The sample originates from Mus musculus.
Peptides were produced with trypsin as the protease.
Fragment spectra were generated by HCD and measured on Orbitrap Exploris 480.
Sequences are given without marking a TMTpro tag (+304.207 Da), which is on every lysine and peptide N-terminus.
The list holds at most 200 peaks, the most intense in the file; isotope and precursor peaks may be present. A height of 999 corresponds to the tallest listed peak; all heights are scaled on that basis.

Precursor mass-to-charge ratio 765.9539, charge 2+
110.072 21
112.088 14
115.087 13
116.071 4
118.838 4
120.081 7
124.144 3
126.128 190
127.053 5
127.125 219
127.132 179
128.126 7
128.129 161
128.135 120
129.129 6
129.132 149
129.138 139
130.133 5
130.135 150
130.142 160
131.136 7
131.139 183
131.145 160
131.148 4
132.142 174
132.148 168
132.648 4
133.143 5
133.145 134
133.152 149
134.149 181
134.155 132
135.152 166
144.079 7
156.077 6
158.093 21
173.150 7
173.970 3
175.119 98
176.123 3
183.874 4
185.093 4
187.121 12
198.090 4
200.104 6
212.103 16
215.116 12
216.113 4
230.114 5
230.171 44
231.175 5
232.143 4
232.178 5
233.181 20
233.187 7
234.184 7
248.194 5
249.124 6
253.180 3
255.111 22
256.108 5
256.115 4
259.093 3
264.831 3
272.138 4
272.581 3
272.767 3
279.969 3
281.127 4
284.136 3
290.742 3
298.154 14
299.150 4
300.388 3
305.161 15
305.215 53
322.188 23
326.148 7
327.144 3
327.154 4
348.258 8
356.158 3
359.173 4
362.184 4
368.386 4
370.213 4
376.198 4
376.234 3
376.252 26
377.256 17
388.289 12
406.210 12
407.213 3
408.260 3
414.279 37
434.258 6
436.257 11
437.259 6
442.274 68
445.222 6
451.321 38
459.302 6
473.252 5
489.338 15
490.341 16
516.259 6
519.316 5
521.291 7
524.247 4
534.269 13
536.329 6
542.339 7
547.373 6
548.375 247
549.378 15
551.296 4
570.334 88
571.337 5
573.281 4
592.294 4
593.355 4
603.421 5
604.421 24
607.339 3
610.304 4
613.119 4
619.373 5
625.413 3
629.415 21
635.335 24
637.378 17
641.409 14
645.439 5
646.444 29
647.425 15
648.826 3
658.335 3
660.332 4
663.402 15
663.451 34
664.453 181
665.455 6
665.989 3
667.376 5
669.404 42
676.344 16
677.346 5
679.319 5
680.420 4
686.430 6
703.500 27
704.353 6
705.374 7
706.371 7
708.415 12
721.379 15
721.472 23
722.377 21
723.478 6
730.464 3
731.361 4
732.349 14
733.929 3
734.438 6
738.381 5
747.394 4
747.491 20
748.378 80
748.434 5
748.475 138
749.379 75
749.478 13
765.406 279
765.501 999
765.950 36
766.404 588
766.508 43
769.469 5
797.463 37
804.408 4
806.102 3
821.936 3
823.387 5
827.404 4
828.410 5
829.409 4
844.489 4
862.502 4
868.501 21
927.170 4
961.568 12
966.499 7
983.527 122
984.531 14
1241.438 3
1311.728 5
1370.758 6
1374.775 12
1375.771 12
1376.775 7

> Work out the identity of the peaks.
548.38 y2
127.13 reporter ion
126.13 reporter ion
131.14 reporter ion
134.15 reporter ion
127.13 reporter ion
132.14 reporter ion
132.15 reporter ion
135.15 reporter ion
128.13 reporter ion
131.15 reporter ion
130.14 reporter ion
130.14 reporter ion
129.13 reporter ion
133.15 reporter ion
129.14 reporter ion
133.15 reporter ion
134.16 reporter ion
983.53 b6
128.14 reporter ion
570.33 b2
442.27 b1
305.22 tag ion
669.40 b3
451.32 y1
414.28 a1
797.46 b4
765.95 precursor^2+
868.50 b5
110.07 immonium H
549.38 y2 isotope
663.40 y3
641.41 a3
984.53 b6 isotope
961.57 y6
128.13 reporter ion
966.50 b6-17
542.34 a2
131.14 reporter ion
734.44 y4
129.13 reporter ion
130.13 reporter ion
133.14 reporter ion
769.47 a4
571.34 b2 isotope
862.50 y5
131.15 reporter ion
844.49 y5-18

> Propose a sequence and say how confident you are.
HQVQADPK
Confidence: secure, 99%
Lower-ranked matches: nothing close